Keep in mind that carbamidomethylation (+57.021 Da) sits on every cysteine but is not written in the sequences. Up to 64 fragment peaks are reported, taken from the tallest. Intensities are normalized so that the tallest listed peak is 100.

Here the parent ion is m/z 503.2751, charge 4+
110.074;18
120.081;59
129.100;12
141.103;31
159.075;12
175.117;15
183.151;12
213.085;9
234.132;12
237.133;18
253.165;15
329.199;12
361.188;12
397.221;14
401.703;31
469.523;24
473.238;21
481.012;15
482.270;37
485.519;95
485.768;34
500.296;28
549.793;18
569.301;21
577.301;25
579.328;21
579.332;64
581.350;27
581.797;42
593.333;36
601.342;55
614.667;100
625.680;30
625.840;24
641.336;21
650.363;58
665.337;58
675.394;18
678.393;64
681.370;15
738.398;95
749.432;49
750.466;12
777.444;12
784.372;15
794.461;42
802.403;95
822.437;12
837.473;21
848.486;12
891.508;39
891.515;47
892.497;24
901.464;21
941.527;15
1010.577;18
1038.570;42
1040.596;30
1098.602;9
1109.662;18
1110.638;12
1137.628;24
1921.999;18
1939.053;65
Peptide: APIRPDVVNFVHTNM(+15.99)RK, very high
Modifications: oxidation on M15; Explained intensity: 51%; Cleavages seen: 8 of 16; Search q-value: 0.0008; Residues whose order the peaks leave open: I3-D6, N9-F10, T13-K17
Peak labels:
110.074;18 <imm. H>
120.081;59 <imm. F>
129.100;12 <?>
141.103;31 <a2>
159.075;12 <?>
175.117;15 <?>
183.151;12 <?>
213.085;9 <?>
234.132;12 <?>
237.133;18 <?>
253.165;15 <?>
329.199;12 <?>
361.188;12 <int. VNF>
397.221;14 <?>
401.703;31 <y6^2+>
469.523;24 <?>
473.238;21 <?>
481.012;15 <?>
482.270;37 <int. IRPD>
485.519;95 <?>
485.768;34 <?>
500.296;28 <y4-CH4SO>
549.793;18 <y9-CH4SO^2+>
569.301;21 <?>
577.301;25 <?>
579.328;21 <int. PIRPD>
579.332;64 <?>
581.350;27 <?>
581.797;42 <y9^2+>
593.333;36 <?>
601.342;55 <y5-CH4SO>
614.667;100 <y15^3+>
625.680;30 <?>
625.840;24 <?>
641.336;21 <?>
650.363;58 <b6>
665.337;58 <y5>
675.394;18 <?>
678.393;64 <int. PIRPDV>
681.370;15 <?>
738.398;95 <y6-CH4SO>
749.432;49 <b7>
750.466;12 <?>
777.444;12 <?>
784.372;15 <?>
794.461;42 <?>
802.403;95 <y6>
822.437;12 <?>
837.473;21 <y7-CH4SO>
848.486;12 <b8>
891.508;39 <?>
891.515;47 <?>
892.497;24 <?>
901.464;21 <y7>
941.527;15 <?>
1010.577;18 <?>
1038.570;42 <?>
1040.596;30 <?>
1098.602;9 <?>
1109.662;18 <?>
1110.638;12 <?>
1137.628;24 <?>
1921.999;18 <y16-NH3>
1939.053;65 <y16>

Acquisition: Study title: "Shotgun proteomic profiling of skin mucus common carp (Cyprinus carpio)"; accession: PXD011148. The sample was prepared from Cyprinus carpio. Mucus solubilized in urea/thiourea/CHAPS lysis buffer, sonicated; 1D SDS-PAGE, silver staining, in-gel trypsin digestion; nano-LC on a 25 cm PepMap C18 column, TripleTOF 5600+ with IDA library runs and SWATH quantification. Digestion: trypsin. Tandem mass spectra were obtained on TripleTOF 5600.